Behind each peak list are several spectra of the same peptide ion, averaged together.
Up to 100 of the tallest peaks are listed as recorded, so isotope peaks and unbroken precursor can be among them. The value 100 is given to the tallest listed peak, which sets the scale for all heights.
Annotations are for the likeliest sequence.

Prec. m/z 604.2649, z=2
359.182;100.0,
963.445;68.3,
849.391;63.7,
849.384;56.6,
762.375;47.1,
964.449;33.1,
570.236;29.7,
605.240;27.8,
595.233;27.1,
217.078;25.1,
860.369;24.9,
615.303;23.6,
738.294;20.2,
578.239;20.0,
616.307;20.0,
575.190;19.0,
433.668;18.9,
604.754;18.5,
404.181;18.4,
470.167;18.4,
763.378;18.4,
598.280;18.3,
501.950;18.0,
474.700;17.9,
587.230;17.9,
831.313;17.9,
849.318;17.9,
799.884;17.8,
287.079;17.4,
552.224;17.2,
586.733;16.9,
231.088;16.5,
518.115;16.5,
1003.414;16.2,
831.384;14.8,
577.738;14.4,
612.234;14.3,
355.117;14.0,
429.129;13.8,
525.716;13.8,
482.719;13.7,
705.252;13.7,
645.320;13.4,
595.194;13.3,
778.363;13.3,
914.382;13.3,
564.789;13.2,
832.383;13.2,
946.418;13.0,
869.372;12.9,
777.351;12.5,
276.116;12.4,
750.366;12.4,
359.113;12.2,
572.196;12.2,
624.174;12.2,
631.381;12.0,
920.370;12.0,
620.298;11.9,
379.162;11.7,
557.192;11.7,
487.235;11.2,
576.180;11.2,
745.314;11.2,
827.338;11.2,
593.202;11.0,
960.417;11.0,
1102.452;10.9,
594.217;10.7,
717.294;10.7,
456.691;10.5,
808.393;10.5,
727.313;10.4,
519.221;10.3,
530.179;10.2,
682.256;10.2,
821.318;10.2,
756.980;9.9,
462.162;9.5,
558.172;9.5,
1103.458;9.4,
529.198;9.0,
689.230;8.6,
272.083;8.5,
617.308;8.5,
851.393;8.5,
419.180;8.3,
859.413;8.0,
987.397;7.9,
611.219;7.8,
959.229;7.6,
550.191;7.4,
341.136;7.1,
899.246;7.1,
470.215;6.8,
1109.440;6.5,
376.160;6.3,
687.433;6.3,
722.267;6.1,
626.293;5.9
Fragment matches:
217.08: a2
341.14: int(QPD)
359.11: b3
359.18: y3
404.18: int(FQQ)
429.13: b4-NH3
470.22: y4-NH3
487.24: y4
575.19: b5-H2O
576.18: b5-NH3
593.20: b5
595.23: prec-H2O(2+)
598.28: y5-NH3
615.30: y5
745.31: y6-NH3
762.38: y6
763.38: y6 13C
821.32: a7
831.31: b7-H2O
831.38: y7-H2O
832.38: y7-H2O 13C
849.32: b7
849.39: y7
946.42: b8
963.45: y8
964.45: y8 13C
Candidate: DENSFQQPDK
Certainty: confident, 99%
Elemental formula: C50H74N14O21; Theoretical neutral mass: 1206.5153 Da; Bond coverage: 7 of 9; Stretches of unproven order: D1-E2, D9-K10

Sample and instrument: The specimen is from Zea mays. Ions fragmented via CID.